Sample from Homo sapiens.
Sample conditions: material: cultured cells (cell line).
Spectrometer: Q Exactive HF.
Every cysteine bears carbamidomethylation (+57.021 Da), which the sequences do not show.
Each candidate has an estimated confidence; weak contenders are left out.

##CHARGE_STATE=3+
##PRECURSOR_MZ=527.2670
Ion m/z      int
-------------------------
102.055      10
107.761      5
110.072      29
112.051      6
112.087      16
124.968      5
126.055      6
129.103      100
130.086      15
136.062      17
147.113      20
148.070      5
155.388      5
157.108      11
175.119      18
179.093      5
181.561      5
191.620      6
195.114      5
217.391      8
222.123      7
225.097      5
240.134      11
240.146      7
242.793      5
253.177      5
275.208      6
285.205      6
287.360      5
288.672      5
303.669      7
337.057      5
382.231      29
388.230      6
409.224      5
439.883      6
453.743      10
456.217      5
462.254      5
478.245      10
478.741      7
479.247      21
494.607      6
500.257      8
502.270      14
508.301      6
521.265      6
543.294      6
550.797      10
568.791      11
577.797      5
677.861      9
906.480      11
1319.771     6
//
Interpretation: RRS[+79.9663]PPPGPDGHAKK [secure]
Calculated monoisotopic mass: 1578.7780 Da | Protein: tRNA (guanine-N(7)-)-methyltransferase non-catalytic subunit WDR4 (WDR4, P57081) | Location: 389-402 | Organism: Homo sapiens
Identified fragments:
* 110.072 = imm. H
* 112.087 = imm. R-NH3
* 129.103 = y1-H2O
* 130.086 = y1-NH3
* 147.113 = y1
* 157.108 = b2++
* 191.620 = b3-H3PO4++
* 240.146 = b4-H3PO4++
* 275.208 = y2
* 288.672 = b5-H3PO4++
* 382.231 = b3-H3PO4
* 453.743 = y9++
* 494.607 = precursor-H3PO4+++
* 500.257 = b10-H3PO4++
* 502.270 = y10++
* 521.265 = precursor-H2O+++
* 550.797 = y11++
* 568.791 = b11-H3PO4++
* 906.480 = y9